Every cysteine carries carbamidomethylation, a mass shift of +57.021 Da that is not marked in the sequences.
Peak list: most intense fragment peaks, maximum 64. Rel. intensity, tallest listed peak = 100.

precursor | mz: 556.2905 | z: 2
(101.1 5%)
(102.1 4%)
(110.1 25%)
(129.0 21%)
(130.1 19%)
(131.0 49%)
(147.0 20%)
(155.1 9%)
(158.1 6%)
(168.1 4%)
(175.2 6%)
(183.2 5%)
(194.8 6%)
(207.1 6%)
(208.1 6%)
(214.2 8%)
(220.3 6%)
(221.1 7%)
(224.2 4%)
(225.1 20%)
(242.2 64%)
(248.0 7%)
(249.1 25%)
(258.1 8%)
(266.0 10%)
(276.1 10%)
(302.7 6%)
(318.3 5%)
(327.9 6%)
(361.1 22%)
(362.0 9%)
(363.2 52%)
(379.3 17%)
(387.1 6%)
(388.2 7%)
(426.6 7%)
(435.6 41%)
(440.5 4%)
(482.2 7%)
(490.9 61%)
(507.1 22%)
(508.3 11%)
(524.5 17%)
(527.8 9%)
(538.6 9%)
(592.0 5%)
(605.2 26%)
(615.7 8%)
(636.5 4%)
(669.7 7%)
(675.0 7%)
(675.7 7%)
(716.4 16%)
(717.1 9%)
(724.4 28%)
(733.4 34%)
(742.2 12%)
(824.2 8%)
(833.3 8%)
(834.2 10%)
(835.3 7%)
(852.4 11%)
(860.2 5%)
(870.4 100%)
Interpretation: IQHQLESEK
Chance of being right: 0.99
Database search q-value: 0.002
Matched peaks: 870.4 [y7], 242.2 [b2], 490.9 [y8-H2O++], 363.2 [y3], 435.6 [y7++], 733.4 [y6], 605.2 [y5], 110.1 [immonium H], 507.1 [b4], 361.1 [b3-H2O], 129.0 [y1-H2O], 147.0 [y1], 225.1 [b2-NH3], 379.3 [b3], 716.4 [y6-NH3], 852.4 [y7-H2O], 276.1 [y2], 214.2 [a2], 258.1 [y2-H2O], 224.2 [b2-H2O]

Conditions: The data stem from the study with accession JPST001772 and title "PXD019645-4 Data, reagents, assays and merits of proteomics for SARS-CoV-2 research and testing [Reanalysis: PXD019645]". Enzymatic digestion was performed using trypsin. Instrument = Orbitrap Fusion Lumos. Fragment tolerance: 0.5 m/z.